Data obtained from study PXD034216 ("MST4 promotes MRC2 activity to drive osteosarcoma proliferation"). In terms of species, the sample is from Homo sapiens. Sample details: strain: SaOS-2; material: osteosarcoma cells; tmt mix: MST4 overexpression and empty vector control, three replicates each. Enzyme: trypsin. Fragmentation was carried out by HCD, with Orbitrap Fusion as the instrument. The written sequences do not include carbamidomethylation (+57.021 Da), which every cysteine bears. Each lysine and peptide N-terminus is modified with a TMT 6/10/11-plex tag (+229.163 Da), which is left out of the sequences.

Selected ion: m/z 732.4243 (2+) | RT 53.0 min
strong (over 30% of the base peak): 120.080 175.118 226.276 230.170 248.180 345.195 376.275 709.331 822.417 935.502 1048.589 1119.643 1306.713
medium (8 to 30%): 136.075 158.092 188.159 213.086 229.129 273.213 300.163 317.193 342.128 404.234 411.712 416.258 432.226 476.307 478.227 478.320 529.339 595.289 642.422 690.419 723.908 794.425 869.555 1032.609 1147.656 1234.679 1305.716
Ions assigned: 175.118 -> y1 +R, 317.193 -> y3 +AA, 416.258 -> y4 +V, 529.339 -> y5 +L, 642.422 -> y6 +L, 869.555 -> y8 +NL, 1032.609 -> y9 +Y, 1119.643 -> y10 +S, 345.195 -> b1 +D, 432.226 -> b2 +S, 595.289 -> b3 +Y, 709.331 -> b4 +N, 822.417 -> b5 +L, 935.502 -> b6 +L, 1048.589 -> b7 +L, 1147.656 -> b8 +V, 158.092 -> y1-NH3, 229.129 -> y2-NH3, 300.163 -> y3-NH3, 404.234 -> a2, 794.425 -> a5, 723.908 -> precursor-NH3++, 478.227 -> SYNL internal, 136.075 -> imm(Y), 230.170 -> intact tag
Hits: {"DSYNLLLVAAR": "confident, 99%"}
Mods: only the fixed ones | Elemental formula: C63[13C]4H111N16[15N]O19 | Theoretical neutral mass: 1462.8347 Da | Mass error: -0.4 ppm | Bonds covered: 9 of 10 | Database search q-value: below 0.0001 | Protein match: Pentatricopeptide repeat-containing protein 1, mitochondrial (PTCD1, O75127) | Protein positions: 320-330 | Taxon: Homo sapiens